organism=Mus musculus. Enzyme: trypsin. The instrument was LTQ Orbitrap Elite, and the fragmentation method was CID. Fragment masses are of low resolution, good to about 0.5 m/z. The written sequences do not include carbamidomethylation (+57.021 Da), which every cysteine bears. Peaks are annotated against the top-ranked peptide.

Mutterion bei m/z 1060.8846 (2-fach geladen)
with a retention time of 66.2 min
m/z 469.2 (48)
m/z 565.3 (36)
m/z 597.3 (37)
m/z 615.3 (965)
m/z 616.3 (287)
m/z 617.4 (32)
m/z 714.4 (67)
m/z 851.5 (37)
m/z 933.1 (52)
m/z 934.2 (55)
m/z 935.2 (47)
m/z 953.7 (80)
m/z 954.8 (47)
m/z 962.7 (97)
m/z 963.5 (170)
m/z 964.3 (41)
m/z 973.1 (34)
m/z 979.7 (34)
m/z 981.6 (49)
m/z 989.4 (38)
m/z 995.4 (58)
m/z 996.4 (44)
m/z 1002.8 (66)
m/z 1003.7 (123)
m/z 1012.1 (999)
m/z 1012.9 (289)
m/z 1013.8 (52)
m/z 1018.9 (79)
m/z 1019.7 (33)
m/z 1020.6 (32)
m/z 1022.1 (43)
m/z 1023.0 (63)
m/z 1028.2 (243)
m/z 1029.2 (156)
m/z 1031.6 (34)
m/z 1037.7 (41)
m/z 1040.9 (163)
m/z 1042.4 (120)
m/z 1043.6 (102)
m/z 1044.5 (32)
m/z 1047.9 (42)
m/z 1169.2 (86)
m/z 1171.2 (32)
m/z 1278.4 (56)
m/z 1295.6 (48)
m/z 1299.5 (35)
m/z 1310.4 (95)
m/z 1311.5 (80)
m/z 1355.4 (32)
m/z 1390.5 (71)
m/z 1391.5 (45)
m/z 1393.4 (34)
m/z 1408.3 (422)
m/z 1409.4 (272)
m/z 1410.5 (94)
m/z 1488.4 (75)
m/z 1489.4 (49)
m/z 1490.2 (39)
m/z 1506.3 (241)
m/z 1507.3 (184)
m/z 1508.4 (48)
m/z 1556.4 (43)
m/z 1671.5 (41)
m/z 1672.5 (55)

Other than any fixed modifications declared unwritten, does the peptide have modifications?
Yes. Mods: phosphorylation on S8 and phosphorylation on S10.

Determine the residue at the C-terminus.
Lysine (K).

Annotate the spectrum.
615.3: y5, 714.4: y6, 1278.4: y10, 1393.4: y11, 1556.4: y12, 1671.5: y13, 565.3: b5, 1506.3: b12, 597.3: y5-H2O, 1295.6: y11-H3PO4, 851.5: y14-H3PO4++, 933.1: y15-H3PO4++, 1408.3: b12-H3PO4, 1488.4: b12-H2O, 1012.1: precursor-H3PO4++, 616.3: y5 isotope, 1409.4: b12-H3PO4 isotope, 1507.3: b12 isotope

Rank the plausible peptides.
1. SAYQDYDS(+79.97)DS(+79.97)DVPEELK (prob. 98%)